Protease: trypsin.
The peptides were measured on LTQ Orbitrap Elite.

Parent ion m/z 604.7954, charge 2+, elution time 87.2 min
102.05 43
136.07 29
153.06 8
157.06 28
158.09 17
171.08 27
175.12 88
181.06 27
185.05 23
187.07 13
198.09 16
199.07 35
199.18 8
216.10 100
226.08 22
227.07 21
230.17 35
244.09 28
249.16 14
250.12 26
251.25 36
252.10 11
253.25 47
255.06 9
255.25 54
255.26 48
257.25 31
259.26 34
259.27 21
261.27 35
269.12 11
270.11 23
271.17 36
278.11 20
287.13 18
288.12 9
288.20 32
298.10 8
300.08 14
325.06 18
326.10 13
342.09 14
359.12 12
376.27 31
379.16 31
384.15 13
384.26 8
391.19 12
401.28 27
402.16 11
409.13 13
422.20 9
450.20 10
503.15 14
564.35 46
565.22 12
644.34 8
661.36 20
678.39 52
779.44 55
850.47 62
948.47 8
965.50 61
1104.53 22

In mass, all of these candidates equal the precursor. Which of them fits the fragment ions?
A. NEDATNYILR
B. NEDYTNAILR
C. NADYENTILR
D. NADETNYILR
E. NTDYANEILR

A fits best. b and y ions matched in the spectrum: 10 for A, 7 for B, 3 for C, 6 for D and 5 for E.

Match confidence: very high
Annotated peaks:
102.05 → imm E
136.07 → imm Y
158.09 → y1-NH3
175.12 → y1
187.07 → internal DA
216.10 → a2
226.08 → b2-H2O
227.07 → b2-NH3
244.09 → b2
250.12 → internal NY-CO
269.12 → internal ATN-H2O
270.11 → internal DAT-H2O
271.17 → y2-NH3
278.11 → internal NY
287.13 → internal ATN
288.12 → internal DAT
288.20 → y2
342.09 → b3-NH3
359.12 → b3
379.16 → internal TNY
384.26 → y3-NH3
391.19 → internal NYI
401.28 → y3
402.16 → internal DATN
450.20 → internal ATNY
564.35 → y4
661.36 → y5-NH3
678.39 → y5
779.44 → y6
850.47 → y7
948.47 → y8-NH3
965.50 → y8